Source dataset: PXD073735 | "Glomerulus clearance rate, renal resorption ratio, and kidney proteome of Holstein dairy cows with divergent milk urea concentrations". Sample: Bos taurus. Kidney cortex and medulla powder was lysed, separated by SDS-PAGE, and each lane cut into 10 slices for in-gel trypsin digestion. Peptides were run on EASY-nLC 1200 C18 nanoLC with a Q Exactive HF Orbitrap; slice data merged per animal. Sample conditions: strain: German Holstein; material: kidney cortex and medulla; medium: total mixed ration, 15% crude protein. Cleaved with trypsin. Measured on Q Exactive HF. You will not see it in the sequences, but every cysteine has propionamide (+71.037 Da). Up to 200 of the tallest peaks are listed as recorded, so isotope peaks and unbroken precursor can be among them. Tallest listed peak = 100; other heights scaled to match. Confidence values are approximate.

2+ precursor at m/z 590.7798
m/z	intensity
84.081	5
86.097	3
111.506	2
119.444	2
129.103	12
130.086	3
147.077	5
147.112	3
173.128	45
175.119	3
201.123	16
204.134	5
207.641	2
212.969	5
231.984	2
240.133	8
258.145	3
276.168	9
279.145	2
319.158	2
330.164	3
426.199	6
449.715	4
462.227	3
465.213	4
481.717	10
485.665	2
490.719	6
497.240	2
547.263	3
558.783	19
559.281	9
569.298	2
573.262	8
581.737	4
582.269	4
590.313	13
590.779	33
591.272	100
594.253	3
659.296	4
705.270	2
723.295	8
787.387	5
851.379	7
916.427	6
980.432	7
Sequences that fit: {"SIEKEENM[+15.9949]GK": "99%"}
Formula: C47H81N13O20S; Monoisotopic mass: 1179.5442 Da; Precursor mass error: +0.8 ppm; Share of listed intensity explained: 48%; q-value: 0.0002; Protein: 15-hydroxyprostaglandin dehydrogenase [NAD(+)] (HPGD, Q3T0C2); Protein positions: 193-202; Species: Bos taurus; Neutral mass: 1179.545 Da
Fragment ions:
- a2, 173.13
- precursor++, 590.78
- b2, 201.12
- y1-H2O, 129.10
- y8-H2O++, 481.72
- internal EK-H2O, 240.13
- y6, 723.30
- y8, 980.43
- y7++, 426.20
- y8++, 490.72
- y2, 204.13
- y7-CH4SO, 787.39
- imm(K-NH3), 84.08
- y6-CH4SO, 659.30
- y4, 465.21
- precursor-NH3++, 582.27
- y9++, 547.26
- y1, 147.11
- imm(L/I), 86.10
- internal EK, 258.15
- y5, 594.25
- b3, 330.16
- y1-NH3, 130.09